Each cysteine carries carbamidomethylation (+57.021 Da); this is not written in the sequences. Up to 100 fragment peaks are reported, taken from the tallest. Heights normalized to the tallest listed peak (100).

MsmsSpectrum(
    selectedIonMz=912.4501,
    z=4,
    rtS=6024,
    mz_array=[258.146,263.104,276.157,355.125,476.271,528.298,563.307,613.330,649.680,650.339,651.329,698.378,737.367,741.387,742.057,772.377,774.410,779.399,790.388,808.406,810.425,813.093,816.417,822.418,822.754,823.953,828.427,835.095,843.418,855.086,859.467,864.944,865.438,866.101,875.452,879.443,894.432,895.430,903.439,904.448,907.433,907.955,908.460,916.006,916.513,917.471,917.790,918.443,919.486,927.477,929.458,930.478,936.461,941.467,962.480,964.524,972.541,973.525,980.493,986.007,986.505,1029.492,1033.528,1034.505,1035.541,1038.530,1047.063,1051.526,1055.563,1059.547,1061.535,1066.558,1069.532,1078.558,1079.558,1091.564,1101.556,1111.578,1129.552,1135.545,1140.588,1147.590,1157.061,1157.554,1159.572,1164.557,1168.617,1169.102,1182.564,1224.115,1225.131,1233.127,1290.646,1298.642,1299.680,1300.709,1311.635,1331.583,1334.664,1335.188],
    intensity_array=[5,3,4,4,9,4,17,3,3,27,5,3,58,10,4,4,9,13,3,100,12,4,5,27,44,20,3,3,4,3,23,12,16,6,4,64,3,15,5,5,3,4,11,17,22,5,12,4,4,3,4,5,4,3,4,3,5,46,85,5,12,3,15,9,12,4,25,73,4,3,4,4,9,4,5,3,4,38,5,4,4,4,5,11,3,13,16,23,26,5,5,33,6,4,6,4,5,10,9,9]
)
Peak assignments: y2 +EK at 276.16 | y4 +SL at 476.27 | y5 +S at 563.31 | y6 +S at 650.34 | y7 +S at 737.37 | y8 +A at 808.41 | y9 +A at 879.44 | y10 +T at 980.49 | y11 +A at 1051.53 | y12 +M at 1182.56 | y13 +E at 1311.64 | y30+++ at 1135.55 | b5 at 613.33 | b12++ at 774.41 | b13++ +V at 823.95 | b14++ +A at 859.47 | b15++ +L at 916.01 | b16++ +D at 973.53 | b17++ +F at 1047.06 | b17+++ at 698.38 | b18++ +E at 1111.58 | b18+++ at 741.39 | b19++ +N at 1168.62 | b19+++ at 779.40 | b20++ +E at 1233.13 | b20+++ at 822.42 | b21++ +M at 1298.64 | b21+++ at 866.10 | y2-H2O at 258.15 | y8-H2O at 790.39 | y10-H2O at 962.48 | y11-H2O at 1033.53 | y11-NH3 at 1034.51 | y12-H2O at 1164.56 | b16-H2O++ at 964.52 | b17-NH3++ at 1038.53 | b20-H2O++ at 1224.12 | prec-H2O++++ at 907.96 | int(DF) at 263.10 | b20+++ iso1 at 822.75 | b15++ iso1 at 916.51
Proposed peptide: EIVRDIKEKLCYVALDFENEMATAASSSSLEK
Match confidence: 90%
Modified residues: only the fixed ones | Chemical formula: C157H256N40O55S2 | Calculated mass: 3645.7906 Da | Precursor error: -5.3 ppm | Matched intensity: 72% | Backbone bonds with an ion: 20 of 31 | Order not fixed by the main ion series: E1-I2, V3-D5, I6-Y12, S29-L30, E31-K32

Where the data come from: Origin (species): Homo sapiens. The sample: material: lung tissue; clinical group: adjacent non-malignant lung tissue; method: nanoLC-MS/MS, Q Exactive Plus, data-dependent, label-free. Proteins were subjected to digestion with trypsin. Acquired with HCD fragmentation.